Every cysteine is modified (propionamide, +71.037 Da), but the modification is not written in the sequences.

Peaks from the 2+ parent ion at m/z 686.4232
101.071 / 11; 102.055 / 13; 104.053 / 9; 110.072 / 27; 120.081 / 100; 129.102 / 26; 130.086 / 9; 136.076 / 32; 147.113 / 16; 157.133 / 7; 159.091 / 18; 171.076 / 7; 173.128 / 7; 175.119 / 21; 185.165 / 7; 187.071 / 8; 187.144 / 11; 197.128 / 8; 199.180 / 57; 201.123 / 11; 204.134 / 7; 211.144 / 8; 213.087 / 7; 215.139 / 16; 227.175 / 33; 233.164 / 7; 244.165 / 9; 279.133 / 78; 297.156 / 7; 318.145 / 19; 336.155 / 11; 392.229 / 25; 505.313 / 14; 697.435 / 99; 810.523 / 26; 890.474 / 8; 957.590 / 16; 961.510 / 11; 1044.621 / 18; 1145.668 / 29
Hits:
1) LLTSFLPAQLLR [secure]
Formula: C65H110N16O16
Matched intensity: 57%
Cleavages seen: 6 of 11
Protein match: Amino acid transporter heavy chain SLC3A2 (SLC3A2, P08195)
Residues: 440-451
Species: Homo sapiens
Identified fragments:
101.071  immonium Q
120.081  immonium F
175.119  y1
187.144  LT-CO internal
197.128  LT-H2O internal
199.180  a2
211.144  LP internal
215.139  LT internal
227.175  b2
297.156  PAQ internal
318.145  TSF-H2O internal
336.155  TSF internal
697.435  y6
810.523  y7
957.590  y8
1044.621  y9
1145.668  y10

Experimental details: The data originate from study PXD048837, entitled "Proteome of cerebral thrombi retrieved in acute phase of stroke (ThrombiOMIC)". The sample was sourced from Homo sapiens. Sample details: material: cerebral thrombus; clinical group: acute ischemic stroke with large vessel occlusion; treatment: mechanical thrombectomy; extract: gel portion 130-40 kDa, in-gel tryptic digest. The protease used was trypsin. Fragmentation by HCD; spectra measured on Q Exactive.